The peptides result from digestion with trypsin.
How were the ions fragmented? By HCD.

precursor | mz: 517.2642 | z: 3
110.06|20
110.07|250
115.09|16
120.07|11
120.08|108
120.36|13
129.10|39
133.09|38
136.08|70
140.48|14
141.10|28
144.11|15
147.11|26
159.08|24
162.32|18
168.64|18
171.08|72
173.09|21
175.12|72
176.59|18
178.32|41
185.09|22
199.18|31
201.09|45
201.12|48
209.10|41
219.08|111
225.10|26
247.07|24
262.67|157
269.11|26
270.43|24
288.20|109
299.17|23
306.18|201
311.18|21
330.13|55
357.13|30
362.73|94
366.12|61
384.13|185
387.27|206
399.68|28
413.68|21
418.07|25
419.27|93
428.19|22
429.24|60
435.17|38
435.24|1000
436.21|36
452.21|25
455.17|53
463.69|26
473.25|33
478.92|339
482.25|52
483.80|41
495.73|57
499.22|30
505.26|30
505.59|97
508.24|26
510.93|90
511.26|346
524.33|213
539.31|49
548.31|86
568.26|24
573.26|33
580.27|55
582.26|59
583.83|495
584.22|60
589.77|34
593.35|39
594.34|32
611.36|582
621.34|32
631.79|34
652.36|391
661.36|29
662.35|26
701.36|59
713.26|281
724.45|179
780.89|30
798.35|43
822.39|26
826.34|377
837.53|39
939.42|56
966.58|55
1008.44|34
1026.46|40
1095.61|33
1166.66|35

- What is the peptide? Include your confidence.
  DMHAEELLSHVLR
Probability correct: 0.99

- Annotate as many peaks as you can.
  immonium H = 110.07, AE-CO internal = 173.09, y1 = 175.12, AE internal = 201.09, LS internal = 201.12, HA internal = 209.10, a2 = 219.08, SH internal = 225.10, b2 = 247.07, y4 2+ = 262.67, MH internal = 269.11, y2 = 288.20, y5 2+ = 306.18, AEE internal = 330.13, b6 2+ = 357.13, y6 2+ = 362.73, b3-H2O = 366.12, b3 = 384.13, y3 = 387.27, b7 2+ = 413.68, y7 2+ = 419.27, y11 3+ = 435.24, b4 = 455.17, y12 3+ = 478.92, y8 2+ = 483.80, precursor-H2O 3+ = 511.26, y4 = 524.33, y9-H2O 2+ = 539.31, y9 2+ = 548.31, b10-H2O 2+ = 573.26, b10 2+ = 582.26, y10 2+ = 583.83, b5 = 584.22, y5-H2O = 593.35, y5-NH3 = 594.34, y5 = 611.36, b11 2+ = 631.79, y11 2+ = 652.36, b6 = 713.26, y6 = 724.45, a7 = 798.35, b7 = 826.34, y7 = 837.53, b8 = 939.42, y8 = 966.58, b9-H2O = 1008.44, b9 = 1026.46, y9 = 1095.61, y10 = 1166.66